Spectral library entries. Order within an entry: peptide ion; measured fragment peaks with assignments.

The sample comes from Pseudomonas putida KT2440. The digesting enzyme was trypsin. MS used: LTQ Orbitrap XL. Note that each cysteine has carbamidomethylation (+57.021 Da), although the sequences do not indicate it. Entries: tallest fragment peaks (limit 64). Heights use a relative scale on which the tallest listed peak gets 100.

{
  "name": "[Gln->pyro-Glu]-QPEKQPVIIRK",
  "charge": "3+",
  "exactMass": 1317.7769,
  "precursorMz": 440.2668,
  "productMz": [101.071, 129.102, 169.133, 175.119, 185.165, 208.107, 213.158, 228.133, 288.151, 341.217, 363.253, 381.218, 382.212, 401.285, 416.296, 434.263, 434.592, 465.245, 466.226, 529.380, 576.273, 594.285, 628.444, 725.501],
  "relInt": [25, 37, 22, 13, 4, 12, 13, 12, 3, 40, 17, 13, 22, 20, 30, 7, 4, 7, 7, 100, 13, 36, 8, 26],
  "label": ["immonium Q", "y1-H2O", "", "", "internal-VI-CO", "", "internal-VI", "", "", "", "y6²⁺", "", "", "", "y3", "prec-H2O³⁺", "prec-NH3³⁺", "", "b4", "y4", "b5-H2O", "b5", "y5", "y6"]
}
Probability correct: 99%

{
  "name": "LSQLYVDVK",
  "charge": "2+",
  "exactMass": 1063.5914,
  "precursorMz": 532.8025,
  "productMz": [84.045, 86.097, 101.071, 120.081, 129.102, 136.075, 147.112, 173.128, 201.123, 216.097, 219.148, 246.180, 247.144, 311.171, 329.180, 361.208, 378.165, 423.738, 460.277, 623.339, 657.349, 658.343, 736.424, 816.421, 864.478, 951.508],
  "relInt": [13, 100, 40, 35, 14, 8, 11, 19, 11, 6, 26, 35, 3, 6, 9, 13, 2, 2, 6, 25, 5, 15, 23, 15, 5, 15],
  "label": ["immonium Q-NH3", "immonium L/I", "immonium Q", "", "y1-H2O", "immonium Y", "y1", "a2", "b2", "internal-SQ", "", "y2", "", "b3-H2O", "b3", "y3", "internal-YVD", "y7-H2O²⁺", "y4", "y5", "", "", "y6", "", "y7", "y8"]
}
Probability correct: 99%

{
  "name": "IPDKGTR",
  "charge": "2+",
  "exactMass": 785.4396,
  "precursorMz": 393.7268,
  "productMz": [67.828, 70.066, 86.097, 129.103, 183.150, 211.144, 213.087, 328.178, 333.188, 337.185, 461.284, 576.309, 673.363],
  "relInt": [1, 11, 33, 3, 2, 1, 3, 3, 5, 100, 10, 10, 17],
  "label": ["", "immonium P", "immonium L/I", "", "a2", "b2", "internal-PD", "y6-H2O²⁺", "y3", "y6²⁺", "y4", "y5", "y6"]
}
Probability correct: 99%